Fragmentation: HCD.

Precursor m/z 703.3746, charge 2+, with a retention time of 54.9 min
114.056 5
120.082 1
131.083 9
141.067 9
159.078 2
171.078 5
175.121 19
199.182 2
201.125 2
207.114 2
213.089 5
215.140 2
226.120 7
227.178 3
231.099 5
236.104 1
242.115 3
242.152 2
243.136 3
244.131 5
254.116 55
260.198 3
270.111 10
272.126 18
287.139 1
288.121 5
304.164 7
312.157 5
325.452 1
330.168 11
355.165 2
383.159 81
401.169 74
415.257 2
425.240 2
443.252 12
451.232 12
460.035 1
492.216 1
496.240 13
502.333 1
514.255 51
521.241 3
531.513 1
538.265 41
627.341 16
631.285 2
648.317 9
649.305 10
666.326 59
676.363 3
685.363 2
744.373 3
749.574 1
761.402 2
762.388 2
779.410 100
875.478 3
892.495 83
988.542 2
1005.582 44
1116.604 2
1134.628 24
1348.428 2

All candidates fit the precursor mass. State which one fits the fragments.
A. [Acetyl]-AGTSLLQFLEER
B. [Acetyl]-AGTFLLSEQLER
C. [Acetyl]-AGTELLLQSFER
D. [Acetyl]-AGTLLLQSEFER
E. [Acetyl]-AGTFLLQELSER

C, which is [Acetyl]-AGTELLLQSFER.

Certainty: almost certain
Assignments: 779.41 (y(6)) | 892.50 (y(7)) | 383.16 (b(4)-H2O) | 401.17 (b(4)) | 666.33 (y(5)) | 254.12 (b(3)-H2O) | 514.26 (b(5)) | 1005.58 (y(8)) | 538.27 (y(4)) | 1134.63 (y(9)) | 175.12 (y(1)) | 272.13 (b(3)) | 627.34 (b(6)) | 496.24 (b(5)-H2O) | 451.23 (y(3)) | 649.31 (y(5)-NH3) | 270.11 (int. GTE-H2O) | 131.08 (int. GT-CO) | 141.07 (int. GT-H2O) | 648.32 (y(5)-H2O) | 304.16 (y(2)) | 171.08 (b(2)) | 288.12 (int. GTE) | 244.13 (a(3)) | 213.09 (int. TE-H2O) | 231.10 (int. TE) | 114.06 (b(1)) | 243.14 (int. EL) | 521.24 (y(4)-NH3) | 227.18 (int. LL) | 242.15 (int. LQ) | 159.08 (int. GT) | 761.40 (y(6)-H2O) | 215.14 (int. EL-CO) | 1116.60 (y(9)-H2O) | 762.39 (y(6)-NH3) | 199.18 (int. LL-CO) | 492.22 (int. QSFE) | 287.14 (y(2)-NH3) | 120.08 (imm. F)